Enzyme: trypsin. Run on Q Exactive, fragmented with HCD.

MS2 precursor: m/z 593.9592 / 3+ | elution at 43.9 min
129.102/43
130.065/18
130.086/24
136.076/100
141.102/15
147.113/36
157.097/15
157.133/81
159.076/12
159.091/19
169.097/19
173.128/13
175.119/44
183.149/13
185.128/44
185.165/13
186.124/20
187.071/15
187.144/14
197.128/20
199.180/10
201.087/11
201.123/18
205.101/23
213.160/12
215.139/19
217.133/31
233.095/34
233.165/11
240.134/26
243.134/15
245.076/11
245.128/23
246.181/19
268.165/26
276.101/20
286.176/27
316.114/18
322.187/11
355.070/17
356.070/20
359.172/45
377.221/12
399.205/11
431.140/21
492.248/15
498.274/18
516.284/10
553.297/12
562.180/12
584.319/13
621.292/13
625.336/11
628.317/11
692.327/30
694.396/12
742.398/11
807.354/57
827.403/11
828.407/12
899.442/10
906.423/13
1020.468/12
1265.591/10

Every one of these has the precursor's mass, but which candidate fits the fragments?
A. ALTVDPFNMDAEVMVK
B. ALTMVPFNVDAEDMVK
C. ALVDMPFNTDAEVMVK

Result: B, ALTMVPFNVDAEDMVK. Matched b and y ions stand at 5 for A, 12 for B and 4 for C.

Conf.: 99%
Peak annotations:
mz,ion
129.10,y1-H2O
130.09,y1-NH3
147.11,y1
157.13,a2
185.13,b2
246.18,y2
268.17,b3-H2O
286.18,b3
316.11,internal DAE
359.17,internal PFN
377.22,y3
399.21,b4-H2O
431.14,internal DAED
492.25,y4
498.27,b5-H2O
516.28,b5
621.29,y5
692.33,y6
742.40,b7-H2O
807.35,y7
906.42,y8
1020.47,y9